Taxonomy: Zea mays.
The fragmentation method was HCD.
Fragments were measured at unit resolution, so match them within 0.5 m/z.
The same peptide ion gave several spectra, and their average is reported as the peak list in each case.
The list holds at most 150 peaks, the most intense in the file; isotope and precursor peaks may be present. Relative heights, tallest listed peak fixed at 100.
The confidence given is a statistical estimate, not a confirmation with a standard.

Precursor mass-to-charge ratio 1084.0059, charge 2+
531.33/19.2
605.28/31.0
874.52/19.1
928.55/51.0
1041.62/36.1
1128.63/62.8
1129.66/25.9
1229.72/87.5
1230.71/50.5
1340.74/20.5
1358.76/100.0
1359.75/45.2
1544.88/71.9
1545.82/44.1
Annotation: 928.55 is y8; 1041.62 is y9 +L; 1128.63 is y10 +S; 1229.72 is y11 +T; 1358.76 is y12 +E; 1544.88 is y13 +W; 1340.74 is y12-H2O; 605.28 is b6-H2O; 1129.66 is y10 M+1; 1230.71 is y11 M+1; 1359.75 is y12 M+1; 1545.82 is y13 M+1
Leading candidate: GM(+15.99)TGM(+15.99)LWETSLLDPEEGIR - probable
PTMs: oxidation on M2 and oxidation on M5; Calculated mass: 2165.9973 Da; Matched intensity: 94%; Cleavages seen: 6 of 18; Order not fixed by the main ion series: G1-L6, L12-R19